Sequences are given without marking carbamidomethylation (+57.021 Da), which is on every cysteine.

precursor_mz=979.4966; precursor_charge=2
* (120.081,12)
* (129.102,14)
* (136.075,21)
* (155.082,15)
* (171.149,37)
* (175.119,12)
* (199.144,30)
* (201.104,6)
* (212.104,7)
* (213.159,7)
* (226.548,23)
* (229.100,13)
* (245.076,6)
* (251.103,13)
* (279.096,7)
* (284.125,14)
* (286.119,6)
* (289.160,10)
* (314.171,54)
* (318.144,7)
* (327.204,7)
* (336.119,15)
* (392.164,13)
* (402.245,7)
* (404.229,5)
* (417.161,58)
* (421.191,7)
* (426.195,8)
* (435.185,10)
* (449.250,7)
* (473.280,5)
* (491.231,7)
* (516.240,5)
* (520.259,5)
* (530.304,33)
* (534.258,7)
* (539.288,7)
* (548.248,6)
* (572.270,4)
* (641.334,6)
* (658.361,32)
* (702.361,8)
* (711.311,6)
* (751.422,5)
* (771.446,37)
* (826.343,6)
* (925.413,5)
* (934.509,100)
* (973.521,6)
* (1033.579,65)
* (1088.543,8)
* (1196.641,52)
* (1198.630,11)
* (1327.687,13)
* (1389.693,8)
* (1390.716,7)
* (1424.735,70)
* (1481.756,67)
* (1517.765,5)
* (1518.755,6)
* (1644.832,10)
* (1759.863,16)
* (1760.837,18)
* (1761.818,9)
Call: VVDYGPMYVYLQGAINR
Probability: 99%
Close rivals: none found
Molecular formula: C90H136N22O25S
Error: +1.0 ppm
Intensity explained: 72%
Backbone bonds with an ion: 15 of 16
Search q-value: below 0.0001
Taxon: Fervidobacterium pennivorans
Termini: one end was not made by the enzyme
What each peak is: 175.119 -> y1; 289.160 -> y2; 402.245 -> y3; 473.280 -> y4; 530.304 -> y5; 658.361 -> y6; 771.446 -> y7; 934.509 -> y8; 1033.579 -> y9; 1196.641 -> y10; 1327.687 -> y11; 1424.735 -> y12; 1481.756 -> y13; 1644.832 -> y14; 199.144 -> b2; 314.171 -> b3; 534.258 -> b5; 925.413 -> b8; 641.334 -> y6-NH3; 516.240 -> b5-H2O; 171.149 -> a2; 155.082 -> int. GP; 201.104 -> int. PM-CO; 229.100 -> int. PM; 251.103 -> int. DY-CO; 279.096 -> int. DY; 286.119 -> int. GPM; 318.144 -> int. YGP; 336.119 -> int. DYG; 392.164 -> int. PMY; 435.185 -> int. VDYG; 491.231 -> int. PMYV; 539.288 -> int. YVYL; 136.075 -> immonium Y

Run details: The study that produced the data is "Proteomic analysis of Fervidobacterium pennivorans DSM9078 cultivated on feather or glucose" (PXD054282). The sample is from Fervidobacterium pennivorans DSM 9078. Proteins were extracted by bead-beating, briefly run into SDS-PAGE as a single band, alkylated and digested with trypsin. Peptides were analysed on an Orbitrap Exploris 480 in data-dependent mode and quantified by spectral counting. The proteins were cleaved with trypsin. The mass spectrometer was Orbitrap Exploris 480.